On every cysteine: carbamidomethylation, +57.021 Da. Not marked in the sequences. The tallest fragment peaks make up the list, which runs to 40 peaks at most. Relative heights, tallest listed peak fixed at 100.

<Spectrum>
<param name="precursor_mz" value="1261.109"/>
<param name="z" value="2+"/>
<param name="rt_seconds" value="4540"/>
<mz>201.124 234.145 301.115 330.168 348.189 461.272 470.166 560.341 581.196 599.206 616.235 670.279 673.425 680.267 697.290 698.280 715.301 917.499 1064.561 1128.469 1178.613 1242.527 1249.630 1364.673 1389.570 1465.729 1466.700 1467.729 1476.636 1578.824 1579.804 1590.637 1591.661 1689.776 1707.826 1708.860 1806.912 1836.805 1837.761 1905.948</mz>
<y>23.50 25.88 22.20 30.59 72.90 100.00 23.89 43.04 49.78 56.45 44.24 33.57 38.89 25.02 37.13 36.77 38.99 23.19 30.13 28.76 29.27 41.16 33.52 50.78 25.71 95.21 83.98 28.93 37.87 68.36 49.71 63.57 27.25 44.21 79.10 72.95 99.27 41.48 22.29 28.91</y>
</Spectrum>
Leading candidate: GGGGSGNEVVELTDANFEDLVLNSK (0.99)
Mods: none
Theoretical neutral mass: 2520.1980 Da
Observed mass: 2520.203 Da
Order not fixed by the main ion series: G1-E8, E18-D19, S24-K25
Labelled peaks:
- 234.145: y2
- 348.189: y3
- 461.272: y4
- 560.341: y5
- 673.425: y6
- 917.499: y8
- 1064.561: y9
- 1178.613: y10
- 1249.630: y11
- 1364.673: y12
- 1465.729: y13
- 1578.824: y14
- 1707.826: y15
- 1806.912: y16
- 1905.948: y17
- 616.235: b8
- 715.301: b9
- 470.166: b7-NH3
- 599.206: b8-NH3
- 697.290: b9-H2O
- 698.280: b9-NH3
- 301.115: int. GNE
- 330.168: int. LTD

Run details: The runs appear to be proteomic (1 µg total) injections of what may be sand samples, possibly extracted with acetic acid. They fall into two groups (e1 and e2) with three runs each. The proteins had been digested by trypsin. Method used for fragmentation: HCD.